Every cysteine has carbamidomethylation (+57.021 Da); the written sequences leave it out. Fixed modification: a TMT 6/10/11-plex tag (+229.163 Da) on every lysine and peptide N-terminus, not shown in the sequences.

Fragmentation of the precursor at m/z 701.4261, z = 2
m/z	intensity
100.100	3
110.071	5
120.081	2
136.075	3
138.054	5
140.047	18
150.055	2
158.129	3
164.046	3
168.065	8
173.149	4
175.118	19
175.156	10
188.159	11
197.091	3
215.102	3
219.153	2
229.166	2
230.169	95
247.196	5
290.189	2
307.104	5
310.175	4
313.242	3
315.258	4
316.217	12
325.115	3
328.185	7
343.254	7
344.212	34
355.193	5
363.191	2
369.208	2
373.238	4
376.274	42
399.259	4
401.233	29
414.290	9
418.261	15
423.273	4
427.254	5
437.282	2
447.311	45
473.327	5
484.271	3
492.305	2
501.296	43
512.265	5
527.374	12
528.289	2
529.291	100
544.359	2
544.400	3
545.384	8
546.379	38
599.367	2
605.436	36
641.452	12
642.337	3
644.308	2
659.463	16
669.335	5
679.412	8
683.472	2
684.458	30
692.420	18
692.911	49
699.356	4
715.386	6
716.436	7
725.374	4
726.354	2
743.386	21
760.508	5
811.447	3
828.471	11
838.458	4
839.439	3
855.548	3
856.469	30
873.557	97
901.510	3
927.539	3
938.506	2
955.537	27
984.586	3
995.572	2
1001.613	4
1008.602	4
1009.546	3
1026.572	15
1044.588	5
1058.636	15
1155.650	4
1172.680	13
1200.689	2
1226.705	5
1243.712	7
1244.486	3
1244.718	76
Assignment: NGQP[+15.9949]TIVAK (90%)
PTMs: oxidation on P4 | Monoisotopic mass: 1400.8393 Da | Bonds covered: 8 of 8 | Species: Nematostella vectensis | Observed mass: 1400.838 Da
Fragment assignments:
m/z 197.091: internal P[+15.9949]T-H2O
m/z 215.102: internal P[+15.9949]T
m/z 230.169: cleaved tag
m/z 310.175: internal P[+15.9949]TI-H2O
m/z 316.217: a_1
m/z 328.185: internal P[+15.9949]TI
m/z 344.212: b_1
m/z 373.238: a_2
m/z 376.274: y_1
m/z 401.233: b_2
m/z 427.254: internal P[+15.9949]TIV
m/z 437.282: y_6²⁺
m/z 447.311: y_2
m/z 492.305: y_7-H2O²⁺
m/z 501.296: a_3
m/z 512.265: b_3-NH3
m/z 529.291: b_3
m/z 546.379: y_3
m/z 641.452: y_4-H2O
m/z 642.337: b_4
m/z 659.463: y_4
m/z 692.420: prec-H2O²⁺
m/z 692.911: prec-NH3²⁺
m/z 715.386: a_5
m/z 725.374: b_5-H2O
m/z 726.354: b_5-NH3
m/z 743.386: b_5
m/z 760.508: y_5
m/z 828.471: a_6
m/z 838.458: b_6-H2O
m/z 839.439: b_6-NH3
m/z 855.548: y_6-H2O
m/z 856.469: b_6
m/z 873.557: y_6
m/z 927.539: a_7
m/z 938.506: b_7-NH3
m/z 955.537: b_7
m/z 984.586: y_7-NH3
m/z 1001.613: y_7
m/z 1009.546: b_8-NH3
m/z 1026.572: b_8
m/z 1058.636: y_8

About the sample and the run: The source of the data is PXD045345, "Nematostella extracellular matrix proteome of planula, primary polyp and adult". This sample is of Nematostella vectensis origin. The sample: material: decellularized mesoglea (extracellular matrix). The digesting enzyme was trypsin. The peptides were measured on Q Exactive.